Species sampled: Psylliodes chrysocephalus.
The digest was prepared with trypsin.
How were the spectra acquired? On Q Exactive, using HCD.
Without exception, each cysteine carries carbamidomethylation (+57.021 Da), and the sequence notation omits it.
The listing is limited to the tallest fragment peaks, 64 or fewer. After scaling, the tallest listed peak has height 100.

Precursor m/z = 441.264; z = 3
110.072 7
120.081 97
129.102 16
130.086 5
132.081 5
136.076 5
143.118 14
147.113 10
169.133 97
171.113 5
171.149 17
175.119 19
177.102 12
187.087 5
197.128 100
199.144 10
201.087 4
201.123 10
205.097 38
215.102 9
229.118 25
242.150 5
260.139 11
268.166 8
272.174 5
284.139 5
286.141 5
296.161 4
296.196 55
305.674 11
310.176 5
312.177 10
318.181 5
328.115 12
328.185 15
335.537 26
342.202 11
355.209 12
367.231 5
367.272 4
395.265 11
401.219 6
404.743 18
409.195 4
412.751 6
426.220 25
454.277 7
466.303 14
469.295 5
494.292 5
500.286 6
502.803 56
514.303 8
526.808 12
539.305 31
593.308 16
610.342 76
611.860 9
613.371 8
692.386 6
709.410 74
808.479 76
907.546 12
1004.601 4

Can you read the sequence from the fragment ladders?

The precursor's neutral mass is 1320.770 Da, given m/z 441.264 and charge 3+.

y series read C-terminus first; origin at water plus a proton (19.018):
y1 175.119: +156.101 = R
y2 312.177: +137.058 = H
y3 426.220: +114.043 = N
y4 539.305: +113.085 = L/I
y5 610.342: +71.037 = A
y6 709.410: +99.068 = V
y7 808.479: +99.069 = V
y8 907.546: +99.067 = V
y9 1004.601: +97.055 = P
From the last y ion to the intact peptide (MH+): 317.18 = a stretch of undetermined residues

Starting from a proton (1.007), the b series reads from the N-terminus:
b2 205.097: +204.090 = perhaps F + G (order unknown)
b3 318.181: +113.084 = L/I
b5 514.303: +196.122 = perhaps P + V (order unknown)
b6 613.371: +99.068 = V

Together the steps give <gap 204.090>LPVVVALNHR, with each open stretch written as its mass. I and L are not distinguished.

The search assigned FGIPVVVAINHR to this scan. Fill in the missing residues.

- FG: calculated 204.090, observed 204.090
Its calculated mass is 1320.767 Da, and the precursor gives 1320.770.

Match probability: 99%
Marked peaks:
| m/z | ion |
|---|---|
| 110.07 | immonium H |
| 120.08 | immonium F |
| 143.12 | int. GI-CO |
| 169.13 | int. PV-CO |
| 171.11 | int. GI |
| 171.15 | int. VV-CO |
| 175.12 | y1 |
| 177.10 | a2 |
| 187.09 | b2-H2O |
| 197.13 | int. PV |
| 199.14 | int. VV |
| 205.10 | b2 |
| 268.17 | int. GIP |
| 296.20 | int. PVV |
| 305.67 | y5++ |
| 312.18 | y2 |
| 318.18 | b3 |
| 335.54 | y9+++ |
| 355.21 | y6++ |
| 367.23 | int. GIPV |
| 395.27 | int. PVVV |
| 404.74 | y7++ |
| 409.20 | y3-NH3 |
| 426.22 | y3 |
| 454.28 | y8++ |
| 466.30 | int. PVVVA |
| 494.29 | y9-NH3++ |
| 502.80 | y9++ |
| 514.30 | b5 |
| 539.31 | y4 |
| 610.34 | y5 |
| 613.37 | b6 |
| 692.39 | y6-NH3 |
| 709.41 | y6 |
| 808.48 | y7 |
| 907.55 | y8 |
| 1004.60 | y9 |